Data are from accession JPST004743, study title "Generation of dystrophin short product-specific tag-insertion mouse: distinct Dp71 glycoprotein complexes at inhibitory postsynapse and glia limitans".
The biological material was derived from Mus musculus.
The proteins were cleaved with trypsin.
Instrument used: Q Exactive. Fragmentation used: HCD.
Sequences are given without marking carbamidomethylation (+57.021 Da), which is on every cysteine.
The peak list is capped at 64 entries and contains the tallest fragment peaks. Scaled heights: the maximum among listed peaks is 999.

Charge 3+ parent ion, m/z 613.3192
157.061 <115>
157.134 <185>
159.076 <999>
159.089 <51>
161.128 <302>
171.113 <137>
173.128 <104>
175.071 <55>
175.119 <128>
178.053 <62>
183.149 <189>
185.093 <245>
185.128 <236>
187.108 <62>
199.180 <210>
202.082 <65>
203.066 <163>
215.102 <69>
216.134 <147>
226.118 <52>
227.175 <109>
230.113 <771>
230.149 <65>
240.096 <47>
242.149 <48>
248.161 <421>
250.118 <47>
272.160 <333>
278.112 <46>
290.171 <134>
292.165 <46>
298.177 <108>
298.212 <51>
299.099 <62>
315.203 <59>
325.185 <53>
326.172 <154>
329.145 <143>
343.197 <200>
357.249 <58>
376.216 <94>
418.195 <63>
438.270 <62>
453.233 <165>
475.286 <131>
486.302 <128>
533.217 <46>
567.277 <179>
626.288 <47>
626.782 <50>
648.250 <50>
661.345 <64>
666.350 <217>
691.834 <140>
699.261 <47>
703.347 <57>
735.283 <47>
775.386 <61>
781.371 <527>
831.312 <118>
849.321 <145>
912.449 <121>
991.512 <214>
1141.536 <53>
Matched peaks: none
Interpretation: no reliable match
Neutral mass: 1836.936 Da